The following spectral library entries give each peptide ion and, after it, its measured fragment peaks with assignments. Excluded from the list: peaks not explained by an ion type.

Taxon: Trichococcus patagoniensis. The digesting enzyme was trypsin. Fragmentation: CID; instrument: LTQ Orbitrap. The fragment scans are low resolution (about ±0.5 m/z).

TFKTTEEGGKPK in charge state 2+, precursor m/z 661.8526
1. 478.34:157 (b(4))
2. 486.23:138 (y(5))
3. 528.83:174 (y(10)-H2O++)
4. 537.74:827 (y(10)++)
5. 652.84:999 (precursor-H2O++)
6. 691.27:296 (b(6)-NH3)
7. 744.17:163 (y(7))
8. 845.42:469 (y(8))
9. 846.37:179 (y(8) isotope)
10. 946.27:949 (y(9))
11. 947.27:287 (y(9) isotope)
12. 1074.43:234 (y(10))
13. 1079.44:711 (b(10))
Estimated probability: 99%